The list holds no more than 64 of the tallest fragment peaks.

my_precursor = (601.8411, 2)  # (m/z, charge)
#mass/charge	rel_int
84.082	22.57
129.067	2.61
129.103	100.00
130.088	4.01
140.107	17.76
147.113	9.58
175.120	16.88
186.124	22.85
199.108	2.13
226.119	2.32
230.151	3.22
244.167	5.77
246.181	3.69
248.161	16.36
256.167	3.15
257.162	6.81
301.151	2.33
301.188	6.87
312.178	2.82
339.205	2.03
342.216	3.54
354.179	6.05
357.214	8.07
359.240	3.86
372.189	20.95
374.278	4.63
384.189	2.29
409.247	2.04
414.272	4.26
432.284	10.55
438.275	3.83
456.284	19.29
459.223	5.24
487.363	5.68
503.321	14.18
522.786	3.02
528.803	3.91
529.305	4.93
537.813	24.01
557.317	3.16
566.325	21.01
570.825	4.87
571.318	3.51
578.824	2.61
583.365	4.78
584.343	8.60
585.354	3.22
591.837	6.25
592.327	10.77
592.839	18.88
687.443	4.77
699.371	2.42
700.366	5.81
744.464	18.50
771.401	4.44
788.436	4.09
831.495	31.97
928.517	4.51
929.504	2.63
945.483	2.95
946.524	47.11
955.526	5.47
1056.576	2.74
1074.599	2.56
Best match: KAGDITNK[+56.0262]ATK (fair) / KAGDITNAK[+56.0262]TK (speculative)
The peaks leave doubt about the order of one residue pair.
Measured neutral mass: 1201.668 Da
Matched peaks for the first candidate: {"K-NH3 immonium": 84.082, "y(1)-H2O+": 129.103, "y(1)-NH3+": 130.088, "y(1)+": 147.113, "y(2)-H2O+": 230.151, "y(2)+": 248.161, "b(3)+": 257.162, "y(3)-H2O+": 301.188, "K[+56.0262]AT-H2O internal": 339.205, "b(4)-H2O+": 354.179, "K[+56.0262]AT internal": 357.214, "b(4)+": 372.189, "y(4)+": 503.321, "precursor-H2O++": 592.839, "b(7)+": 700.366, "y(7)+": 831.495, "y(8)-H2O+": 928.517, "y(8)-NH3+": 929.504, "y(8)+": 946.524, "b(9)+": 955.526, "b(10)+": 1056.576}

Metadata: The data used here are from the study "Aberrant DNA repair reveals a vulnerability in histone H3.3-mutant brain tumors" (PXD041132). Biological source: Homo sapiens. Sample details: strain: U2OS; material: cells (histone gel bands from total extract). Digestion was done with trypsin. Fragment spectra were generated by HCD and measured on Q Exactive HF.